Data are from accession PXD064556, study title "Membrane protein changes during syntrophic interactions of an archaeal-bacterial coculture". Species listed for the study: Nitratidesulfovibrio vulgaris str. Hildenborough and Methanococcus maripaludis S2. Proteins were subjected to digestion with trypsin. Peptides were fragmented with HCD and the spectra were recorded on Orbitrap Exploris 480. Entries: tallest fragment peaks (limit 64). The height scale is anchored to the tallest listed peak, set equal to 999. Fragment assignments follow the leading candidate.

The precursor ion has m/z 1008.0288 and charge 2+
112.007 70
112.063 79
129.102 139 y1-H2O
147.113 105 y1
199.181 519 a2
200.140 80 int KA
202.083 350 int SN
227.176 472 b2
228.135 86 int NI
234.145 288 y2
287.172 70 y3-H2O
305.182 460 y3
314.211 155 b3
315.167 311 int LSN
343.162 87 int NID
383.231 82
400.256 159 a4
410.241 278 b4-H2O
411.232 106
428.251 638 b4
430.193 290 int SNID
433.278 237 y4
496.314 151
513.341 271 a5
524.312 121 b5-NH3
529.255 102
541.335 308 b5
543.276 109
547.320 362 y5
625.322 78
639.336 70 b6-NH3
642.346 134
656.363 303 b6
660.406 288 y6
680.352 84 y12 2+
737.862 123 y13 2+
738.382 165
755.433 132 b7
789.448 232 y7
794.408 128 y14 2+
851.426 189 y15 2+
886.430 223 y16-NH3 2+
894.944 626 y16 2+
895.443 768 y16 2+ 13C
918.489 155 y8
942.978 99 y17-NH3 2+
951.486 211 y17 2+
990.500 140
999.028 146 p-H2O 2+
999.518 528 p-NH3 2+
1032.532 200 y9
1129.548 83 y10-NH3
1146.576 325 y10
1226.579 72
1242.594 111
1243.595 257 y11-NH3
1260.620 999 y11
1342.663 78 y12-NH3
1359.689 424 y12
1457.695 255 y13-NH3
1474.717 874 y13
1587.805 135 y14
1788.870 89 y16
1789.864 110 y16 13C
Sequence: ILSNIDVNNNEELNKASK
How sure: confident
Monoisotopic mass: 2014.0331 Da
Error: +4.9 ppm
Intensity explained: 91%
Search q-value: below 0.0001
From protein: Phosphoenolpyruvate synthase (ppsA, Q6LY97)
Location: 62-79
Neutral mass: 2014.043 Da